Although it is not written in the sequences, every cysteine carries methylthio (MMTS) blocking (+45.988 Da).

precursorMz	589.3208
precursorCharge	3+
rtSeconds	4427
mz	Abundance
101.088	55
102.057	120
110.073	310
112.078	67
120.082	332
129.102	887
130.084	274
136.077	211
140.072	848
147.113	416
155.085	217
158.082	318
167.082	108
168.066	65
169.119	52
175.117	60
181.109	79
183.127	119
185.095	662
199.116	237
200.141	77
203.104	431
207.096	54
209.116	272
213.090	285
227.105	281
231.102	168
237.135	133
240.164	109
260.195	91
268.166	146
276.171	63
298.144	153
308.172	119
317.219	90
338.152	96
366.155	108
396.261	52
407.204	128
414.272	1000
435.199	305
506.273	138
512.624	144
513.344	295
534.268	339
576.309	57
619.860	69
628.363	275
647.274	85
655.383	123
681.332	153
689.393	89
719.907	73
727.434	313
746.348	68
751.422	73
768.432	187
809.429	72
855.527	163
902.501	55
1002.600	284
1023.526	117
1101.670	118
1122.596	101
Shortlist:
- ETPEAHVFKVDVPGIK - secure
Elemental formula: C81H128N20O24
Theoretical neutral mass: 1764.9410 Da
Precursor mass error: -0.3 ppm
Precursor neutral mass: 1764.941 Da
Order not shown by the fragments: E1-T2
Assignments: 147.11 (y1) | 260.20 (y2) | 317.22 (y3) | 414.27 (y4) | 513.34 (y5) | 628.36 (y6) | 727.43 (y7) | 855.53 (y8) | 1002.60 (y9) | 1101.67 (y10) | 619.86 (y11^2+) | 655.38 (y12^2+) | 719.91 (y13^2+) | 768.43 (y14^2+) | 512.62 (y14^3+) | 231.10 (b2) | 129.10 (y1-18) | 130.08 (y1-17) | 396.26 (y4-18) | 213.09 (b2-18) | 647.27 (b6-18) | 746.35 (b7-18) | 203.10 (a2) | 227.11 (int(PE)) | 237.14 (int(HV)) | 268.17 (int(PGI)) | 276.17 (int(FK)) | 308.17 (int(AHV)) | 435.20 (int(PEAH)) | 534.27 (int(PEAHV)) | 681.33 (int(PEAHVF)) | 110.07 (imm. H) | 120.08 (imm. F)

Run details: Organism: Solanum tuberosum. Conditions of this sample: material: tuber tissue. Enzyme used for proteolysis: trypsin. Instrument used: Q Exactive.